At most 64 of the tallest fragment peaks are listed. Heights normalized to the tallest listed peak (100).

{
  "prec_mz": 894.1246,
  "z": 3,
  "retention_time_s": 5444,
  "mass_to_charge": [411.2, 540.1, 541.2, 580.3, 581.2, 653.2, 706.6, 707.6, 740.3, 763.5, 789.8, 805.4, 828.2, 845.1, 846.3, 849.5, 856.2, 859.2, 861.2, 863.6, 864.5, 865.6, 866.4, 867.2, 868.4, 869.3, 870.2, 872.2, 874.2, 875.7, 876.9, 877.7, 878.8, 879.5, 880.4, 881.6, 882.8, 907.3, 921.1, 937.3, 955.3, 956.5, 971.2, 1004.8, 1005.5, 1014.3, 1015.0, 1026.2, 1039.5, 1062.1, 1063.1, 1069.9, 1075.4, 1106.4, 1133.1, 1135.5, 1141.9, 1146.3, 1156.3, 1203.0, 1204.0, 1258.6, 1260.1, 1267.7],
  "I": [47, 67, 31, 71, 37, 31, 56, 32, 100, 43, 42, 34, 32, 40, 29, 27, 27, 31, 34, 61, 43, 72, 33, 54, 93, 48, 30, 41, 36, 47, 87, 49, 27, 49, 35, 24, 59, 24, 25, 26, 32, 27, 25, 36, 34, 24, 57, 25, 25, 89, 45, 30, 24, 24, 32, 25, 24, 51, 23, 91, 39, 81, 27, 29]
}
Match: APAGAVIPFGSMELALEASQSLETYK (strong)
Formula: C120H190N28O39S
Error: +2.0 ppm
Matched intensity: 37%
Bond coverage: 11 of 25
Residues whose order the peaks leave open: A1-I7, P8-A15, T24-Y25
Identified fragments: 411.2 is y3, 540.1 is y4, 653.2 is y5, 740.3 is y6, 868.4 is y7, 955.3 is y8, 580.3 is b7, 706.6 is b15++, 763.5 is b16++, 828.2 is b17++, 863.6 is b18++, 907.3 is b19++, 971.2 is b20++, 1015.0 is b21++, 1135.5 is b23++, 1267.7 is b25++, 937.3 is y8-H2O, 1062.1 is b22-H2O++, 541.2 is y4 isotope, 869.3 is y7 isotope

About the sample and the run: The sample was digested using trypsin. Method used for fragmentation: CID. Fragment m/z values are accurate only to about 0.5.